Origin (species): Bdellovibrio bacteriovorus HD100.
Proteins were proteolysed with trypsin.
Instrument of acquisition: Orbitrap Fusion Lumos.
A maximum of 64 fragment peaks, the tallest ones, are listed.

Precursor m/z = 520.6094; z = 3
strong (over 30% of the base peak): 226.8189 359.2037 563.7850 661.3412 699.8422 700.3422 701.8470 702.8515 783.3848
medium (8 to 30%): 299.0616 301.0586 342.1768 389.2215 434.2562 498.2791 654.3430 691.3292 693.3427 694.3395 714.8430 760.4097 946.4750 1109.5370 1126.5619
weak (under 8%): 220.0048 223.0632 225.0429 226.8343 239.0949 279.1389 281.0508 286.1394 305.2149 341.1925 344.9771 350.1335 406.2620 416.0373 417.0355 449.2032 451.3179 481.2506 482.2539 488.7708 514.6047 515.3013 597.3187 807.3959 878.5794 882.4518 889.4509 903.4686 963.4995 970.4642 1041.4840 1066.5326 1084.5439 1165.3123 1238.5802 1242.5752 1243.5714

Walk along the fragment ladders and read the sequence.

Precursor: m/z 520.6094; charge: 3+; neutral mass: 1558.806 Da.

Start at 19.018 (water plus a proton) and follow the y series from the C-terminus:
y? 359.2037: +340.1859 = an open gap
y? 515.3013: +156.0976 = R
y? 963.4995: +448.1982 = an open gap
y? 1126.5619: +163.0624 = Y
The last y ion falls 433.25 short of MH+, which corresponds to E with the terminal +304.21

b fragments, read from the N-terminus, starting with one proton (1.007):
b1 434.2562: +433.2489 = E with the terminal +304.21
b2 597.3187: +163.0625 = Y
b3 654.3430: +57.0243 = G
b4 783.3848: +129.0418 = E
b5 882.4518: +99.0670 = V

The complement of y 515.3013 lies 163.07 from b 882.4518: Y

The steps fix [TMTpro]-EYGEVYR<gap 340.1859>, where a mass stands for residues that they leave open.

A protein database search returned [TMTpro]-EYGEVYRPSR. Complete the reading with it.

PSR accounts for the 340.1859 gap (calc. 340.186).
Peptide mass: 1558.806 Da (calculated).

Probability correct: 99%
Fragment matches: 359.2037 -> y3, 515.3013 -> y4, 389.2215 -> y6^2+, 963.4995 -> y8, 482.2539 -> y8^2+, 1126.5619 -> y9, 563.7850 -> y9^2+, 434.2562 -> b1, 597.3187 -> b2, 654.3430 -> b3, 783.3848 -> b4, 882.4518 -> b5, 341.1925 -> y3-H2O, 342.1768 -> y3-NH3, 498.2791 -> y4-NH3, 661.3412 -> y5-NH3, 760.4097 -> y6-NH3, 889.4509 -> y7-NH3, 946.4750 -> y8-NH3, 1109.5370 -> y9-NH3, 406.2620 -> a1, 514.6047 -> prec-H2O^3+, 286.1394 -> GEV internal, 350.1335 -> YGE internal, 449.2032 -> YGEV internal, 305.2149 -> tag ion